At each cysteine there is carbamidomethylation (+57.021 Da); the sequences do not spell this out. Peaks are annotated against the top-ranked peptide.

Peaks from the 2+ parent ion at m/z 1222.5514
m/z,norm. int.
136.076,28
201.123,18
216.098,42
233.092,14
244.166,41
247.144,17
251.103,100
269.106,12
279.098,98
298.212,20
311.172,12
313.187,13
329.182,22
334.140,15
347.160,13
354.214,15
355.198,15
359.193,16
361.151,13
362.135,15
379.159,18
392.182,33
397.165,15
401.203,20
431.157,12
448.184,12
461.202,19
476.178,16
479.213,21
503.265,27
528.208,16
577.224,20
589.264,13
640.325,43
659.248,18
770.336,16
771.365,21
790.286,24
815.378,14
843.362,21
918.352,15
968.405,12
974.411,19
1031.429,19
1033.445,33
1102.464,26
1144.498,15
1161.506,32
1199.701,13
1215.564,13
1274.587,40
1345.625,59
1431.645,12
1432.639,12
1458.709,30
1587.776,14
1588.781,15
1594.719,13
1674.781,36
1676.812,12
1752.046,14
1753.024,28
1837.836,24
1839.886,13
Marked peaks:
mz,ion
244.166,y2 +PK
503.265,y4 +MQ
640.325,y5 +H
771.365,y6 +M
1033.445,y8 +MM
1161.506,y9 +Q
1274.587,y10 +I
1345.625,y11 +A
1458.709,y12 +I
1674.781,y14 +SE
1837.836,y15 +Y
279.098,b2 +N(deam)Y
392.182,b3 +I
479.213,b4 +S
770.336,b6 +QY
354.214,y3-H2O
355.198,y3-NH3
461.202,b4-H2O
589.264,b5-H2O
968.405,b8-H2O
251.103,a2
201.123,int. IS
216.098,int. SQ
269.106,int. MH
298.212,int. IAI
311.172,int. ISQ-H2O
313.187,int. AIQ
329.182,int. ISQ
361.151,int. SQY-H2O
379.159,int. SQY
397.165,int. HMQ
401.203,int. SEIA
528.208,int. MHMQ
136.076,imm Y
Sequence: N(deam)YISQYSEIAIQMMMHMQPK 90%
Theoretical neutral mass: 2443.1044 Da
Error: -6.6 ppm
Explained intensity: 67%
Bonds covered: 14 of 19
Source protein: Prosaposin (PSAP, P07602)
Precursor neutral mass: 2443.088 Da

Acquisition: Sampled organism(s): Homo sapiens. Sample conditions: clinical group: histologically normal; time: adult; material: monocytes; extract: basic reversed-phase peptide fractionation; method: basic reversed-phase fractionation, LTQ Orbitrap Elite; fraction: 05. The proteins underwent trypsin digestion. Tandem mass spectra were obtained by HCD.